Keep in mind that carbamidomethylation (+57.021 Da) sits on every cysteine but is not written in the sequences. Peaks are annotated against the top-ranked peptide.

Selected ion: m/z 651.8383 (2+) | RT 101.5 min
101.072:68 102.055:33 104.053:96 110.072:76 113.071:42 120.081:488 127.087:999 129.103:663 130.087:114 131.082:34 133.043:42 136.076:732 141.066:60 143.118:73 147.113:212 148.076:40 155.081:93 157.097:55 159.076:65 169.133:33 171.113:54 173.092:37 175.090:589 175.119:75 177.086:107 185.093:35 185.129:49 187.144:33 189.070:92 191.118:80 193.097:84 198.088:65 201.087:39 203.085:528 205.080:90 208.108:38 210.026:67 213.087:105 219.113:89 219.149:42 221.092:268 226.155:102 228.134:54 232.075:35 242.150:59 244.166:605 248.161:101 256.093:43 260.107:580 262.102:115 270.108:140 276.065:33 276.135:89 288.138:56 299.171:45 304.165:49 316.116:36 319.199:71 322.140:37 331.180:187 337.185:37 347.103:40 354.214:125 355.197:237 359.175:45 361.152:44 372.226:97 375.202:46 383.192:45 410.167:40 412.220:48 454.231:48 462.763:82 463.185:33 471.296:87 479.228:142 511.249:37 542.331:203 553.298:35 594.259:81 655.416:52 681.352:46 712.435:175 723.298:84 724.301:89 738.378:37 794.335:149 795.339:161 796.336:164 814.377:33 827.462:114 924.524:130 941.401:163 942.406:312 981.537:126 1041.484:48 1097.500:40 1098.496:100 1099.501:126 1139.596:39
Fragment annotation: y(1) +K at 147.113, y(2) +P at 244.166, y(3) +Q at 372.226, y(4) +V at 471.296, y(5) +A at 542.331, y(6) +L at 655.416, y(7) +G at 712.435, y(8) +D at 827.462, y(9) +P at 924.524, y(9)^2 at 462.763, y(10) +G at 981.537, b(2) +YG at 221.092, b(3) +T at 322.140, y(1)-18 at 129.103, y(1)-17 at 130.087, y(2)-18 at 226.155, y(3)-18 at 354.214, y(3)-17 at 355.197, b(4)-18 at 361.152, b(9)-18 at 814.377, a(2) at 193.097, int. GLA at 242.150, int. GPD at 270.108, int. AVQ at 299.171, int. PDGL at 383.192, int. PDGLA at 454.231, int. PDGLAV at 553.298, imm. Q at 101.072, imm. Y at 136.076
Best hit: YGTGPDGLAVQPK - 0.99
Formula: C58H91N15O19
Mass error: +0.4 ppm
Matched intensity: 37%
Bonds covered: 11 of 12
Probable co-eluting peptide: AMGVFAEDCATK, 2+, precursor 650.29. Ions: b(2) at 203.085, y(2) at 248.161, b(3) at 260.107, y(3) at 319.199, b(4) at 359.175, y(4) at 479.228, y(5) at 594.259, y(6) at 723.298, y(7) at 794.335, y(8) at 941.401, y(10) at 1097.500

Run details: Sample source (organism): Bordetella bronchiseptica. Sample conditions: material: cells; medium: Stainer-Scholte medium. Digestion: trypsin. Instrument used: Q Exactive.